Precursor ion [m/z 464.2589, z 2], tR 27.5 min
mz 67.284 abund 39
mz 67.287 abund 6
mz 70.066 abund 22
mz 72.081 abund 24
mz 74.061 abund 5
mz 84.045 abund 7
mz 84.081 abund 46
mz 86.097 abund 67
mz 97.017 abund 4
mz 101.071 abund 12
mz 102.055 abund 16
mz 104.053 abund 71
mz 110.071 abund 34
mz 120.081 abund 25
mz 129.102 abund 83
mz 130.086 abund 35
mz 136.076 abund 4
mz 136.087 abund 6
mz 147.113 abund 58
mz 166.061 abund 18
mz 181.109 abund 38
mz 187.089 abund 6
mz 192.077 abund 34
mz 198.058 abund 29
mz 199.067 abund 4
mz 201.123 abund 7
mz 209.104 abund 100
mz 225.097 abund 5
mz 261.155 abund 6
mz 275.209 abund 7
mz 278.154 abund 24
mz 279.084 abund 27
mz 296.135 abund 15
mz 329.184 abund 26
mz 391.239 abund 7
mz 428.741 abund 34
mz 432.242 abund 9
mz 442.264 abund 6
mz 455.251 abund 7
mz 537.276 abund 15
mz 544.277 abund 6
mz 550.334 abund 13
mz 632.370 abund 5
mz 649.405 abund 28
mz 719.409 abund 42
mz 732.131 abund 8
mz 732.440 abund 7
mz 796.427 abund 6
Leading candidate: AHSIQIMK (very high, 99%)
Chemical formula: C40H70N12O11S
Explained intensity: 67%
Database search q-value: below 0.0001
Observed mass: 926.503 Da
Residues whose order the peaks leave open: I4-Q5
Fragment assignments:
- imm(Q-NH3), 84.045
- imm(K-NH3), 84.081
- imm(L/I), 86.097
- imm(Q), 101.071
- imm(M), 104.053
- imm(H), 110.071
- y1-H2O+, 129.102
- y1-NH3+, 130.086
- y1+, 147.113
- a2+, 181.109
- int. SI, 201.123
- b2+, 209.104
- int. HS, 225.097
- y2+, 278.154
- b3+, 296.135
- int. SIQ, 329.184
- y3+, 391.239
- y7++, 428.741
- int. SIQI, 442.264
- precursor-H2O++, 455.251
- b5+, 537.276
- y5+, 632.370
- y6+, 719.409

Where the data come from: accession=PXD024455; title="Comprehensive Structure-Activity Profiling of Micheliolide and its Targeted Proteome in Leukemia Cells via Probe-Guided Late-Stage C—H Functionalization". Sample source (organism): Homo sapiens. Peptides were produced with trypsin as the protease. The instrument in this experiment was Q Exactive Plus; ions were fragmented by HCD.